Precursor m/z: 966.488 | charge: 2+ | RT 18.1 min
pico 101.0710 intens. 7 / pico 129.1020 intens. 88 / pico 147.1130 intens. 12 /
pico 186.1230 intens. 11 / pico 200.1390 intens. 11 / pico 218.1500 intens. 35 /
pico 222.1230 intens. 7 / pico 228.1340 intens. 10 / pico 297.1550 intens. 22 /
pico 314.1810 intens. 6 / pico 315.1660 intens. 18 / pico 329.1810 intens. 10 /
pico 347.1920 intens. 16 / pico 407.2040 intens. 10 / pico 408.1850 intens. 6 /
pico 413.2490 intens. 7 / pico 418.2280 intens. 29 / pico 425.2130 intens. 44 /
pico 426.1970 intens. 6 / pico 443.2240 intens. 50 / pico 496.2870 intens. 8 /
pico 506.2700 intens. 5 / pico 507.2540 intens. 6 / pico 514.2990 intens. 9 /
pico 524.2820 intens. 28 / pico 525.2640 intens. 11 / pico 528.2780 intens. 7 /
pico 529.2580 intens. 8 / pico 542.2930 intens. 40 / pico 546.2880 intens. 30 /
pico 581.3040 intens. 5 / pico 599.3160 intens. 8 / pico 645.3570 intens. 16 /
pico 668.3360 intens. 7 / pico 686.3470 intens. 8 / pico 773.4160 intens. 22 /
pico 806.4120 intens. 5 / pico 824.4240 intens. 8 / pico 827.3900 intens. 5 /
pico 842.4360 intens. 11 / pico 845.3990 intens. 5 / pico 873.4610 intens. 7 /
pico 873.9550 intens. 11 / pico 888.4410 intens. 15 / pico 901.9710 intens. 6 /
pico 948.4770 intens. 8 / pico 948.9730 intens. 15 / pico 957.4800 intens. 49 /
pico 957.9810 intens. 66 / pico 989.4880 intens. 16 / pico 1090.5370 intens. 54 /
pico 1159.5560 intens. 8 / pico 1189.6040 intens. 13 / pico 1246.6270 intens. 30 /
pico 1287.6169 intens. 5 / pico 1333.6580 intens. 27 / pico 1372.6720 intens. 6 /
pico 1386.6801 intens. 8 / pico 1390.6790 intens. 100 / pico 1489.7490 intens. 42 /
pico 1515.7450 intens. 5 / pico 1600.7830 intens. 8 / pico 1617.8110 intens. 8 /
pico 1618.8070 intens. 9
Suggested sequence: EGKQVGSGVTTDQVQAEAK, probability 0.99
Modified residues: none
Chemical formula: C79H134N24O32
Theoretical neutral mass: 1930.9596 Da
Explained intensity: 93%
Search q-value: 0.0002
Neutral mass: 1930.961 Da
Marked peaks:
pico 101.0710 intens. 7 Q immonium / pico 129.1020 intens. 88 y1-H2O / pico 147.1130 intens. 12 y1 /
pico 186.1230 intens. 11 int GK / pico 200.1390 intens. 11 y2-H2O / pico 218.1500 intens. 35 y2 /
pico 222.1230 intens. 7 n/a / pico 228.1340 intens. 10 int QV / pico 297.1550 intens. 22 b3-H2O /
pico 314.1810 intens. 6 int GKQ / pico 315.1660 intens. 18 b3 / pico 329.1810 intens. 10 y3-H2O /
pico 347.1920 intens. 16 y3 / pico 407.2040 intens. 10 n/a / pico 408.1850 intens. 6 n/a /
pico 413.2490 intens. 7 int GKQV / pico 418.2280 intens. 29 y4 / pico 425.2130 intens. 44 b4-H2O /
pico 426.1970 intens. 6 b4-NH3 / pico 443.2240 intens. 50 b4 / pico 496.2870 intens. 8 n/a /
pico 506.2700 intens. 5 n/a / pico 507.2540 intens. 6 n/a / pico 514.2990 intens. 9 a5 /
pico 524.2820 intens. 28 b5-H2O / pico 525.2640 intens. 11 b5-NH3 / pico 528.2780 intens. 7 y5-H2O /
pico 529.2580 intens. 8 y5-NH3 / pico 542.2930 intens. 40 b5 / pico 546.2880 intens. 30 y5 /
pico 581.3040 intens. 5 b6-H2O / pico 599.3160 intens. 8 b6 / pico 645.3570 intens. 16 y6 /
pico 668.3360 intens. 7 b7-H2O / pico 686.3470 intens. 8 b7 / pico 773.4160 intens. 22 y7 /
pico 806.4120 intens. 5 n/a / pico 824.4240 intens. 8 b9-H2O / pico 827.3900 intens. 5 n/a /
pico 842.4360 intens. 11 b9 / pico 845.3990 intens. 5 n/a / pico 873.4610 intens. 7 y17 2+ /
pico 873.9550 intens. 11 y17 2+ iso1 / pico 888.4410 intens. 15 y8 / pico 901.9710 intens. 6 y18 2+ /
pico 948.4770 intens. 8 n/a / pico 948.9730 intens. 15 n/a / pico 957.4800 intens. 49 p-H2O 2+ /
pico 957.9810 intens. 66 p-NH3 2+ / pico 989.4880 intens. 16 y9 / pico 1090.5370 intens. 54 y10 /
pico 1159.5560 intens. 8 b12 / pico 1189.6040 intens. 13 y11 / pico 1246.6270 intens. 30 y12 /
pico 1287.6169 intens. 5 b13 / pico 1333.6580 intens. 27 y13 / pico 1372.6720 intens. 6 y14-H2O /
pico 1386.6801 intens. 8 b14 / pico 1390.6790 intens. 100 y14 / pico 1489.7490 intens. 42 y15 /
pico 1515.7450 intens. 5 n/a / pico 1600.7830 intens. 8 y16-NH3 / pico 1617.8110 intens. 8 y16 /
pico 1618.8070 intens. 9 y16 iso1

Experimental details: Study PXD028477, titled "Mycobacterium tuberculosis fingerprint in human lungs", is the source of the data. Species listed for the study: Homo sapiens and Mycobacterium tuberculosis H37Rv. The sample: material: exhaled breath condensate; extract: total protein, trypsin digest. The proteins underwent trypsin digestion. Measured on Q Exactive HF-X.